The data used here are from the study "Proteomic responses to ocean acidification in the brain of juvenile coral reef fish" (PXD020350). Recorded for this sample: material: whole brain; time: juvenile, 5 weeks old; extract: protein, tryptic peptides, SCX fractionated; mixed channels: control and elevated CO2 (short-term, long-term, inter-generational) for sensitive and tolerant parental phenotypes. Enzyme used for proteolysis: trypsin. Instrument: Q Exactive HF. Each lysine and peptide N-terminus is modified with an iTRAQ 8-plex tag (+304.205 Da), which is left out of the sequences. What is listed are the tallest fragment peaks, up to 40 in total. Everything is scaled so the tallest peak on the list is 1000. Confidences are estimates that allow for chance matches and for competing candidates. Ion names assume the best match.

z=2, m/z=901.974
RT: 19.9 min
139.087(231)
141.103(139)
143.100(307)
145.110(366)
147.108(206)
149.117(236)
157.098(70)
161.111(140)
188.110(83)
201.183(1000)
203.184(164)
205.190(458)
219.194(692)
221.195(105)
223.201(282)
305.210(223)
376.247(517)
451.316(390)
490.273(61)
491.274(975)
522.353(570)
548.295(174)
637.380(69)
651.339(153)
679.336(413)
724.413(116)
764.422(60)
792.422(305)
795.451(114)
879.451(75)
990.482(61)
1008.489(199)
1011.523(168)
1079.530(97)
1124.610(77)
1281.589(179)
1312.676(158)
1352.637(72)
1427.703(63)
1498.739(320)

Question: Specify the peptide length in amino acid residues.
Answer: A total of 12 residues.

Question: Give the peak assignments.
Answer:
ion	m/z
y1	451.316
y2	522.353
y3	637.380
y4	724.413
y5	795.451
y7	1011.523
y8	1124.610
y10	1312.676
y11	1427.703
b1	376.247
b2	491.274
b3	548.295
b4	679.336
b5	792.422
b6	879.451
b7	1008.489
b8	1079.530
b10	1281.589
b11	1352.637
b7-H2O	990.482
a4	651.339
a5	764.422
tag ion	305.210

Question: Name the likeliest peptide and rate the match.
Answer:
1) ADGMISEASDAK: 99%

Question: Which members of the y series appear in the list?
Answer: y1, y2, y3, y4, y5, y7, y8, y10 and y11.

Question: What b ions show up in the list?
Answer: b1, b2, b3, b4, b5, b6, b7, b8, b10 and b11.

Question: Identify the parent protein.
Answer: ATP synthase subunit alpha (A0A3Q1F601), residues 528 to 539 (shared; other genes: 1).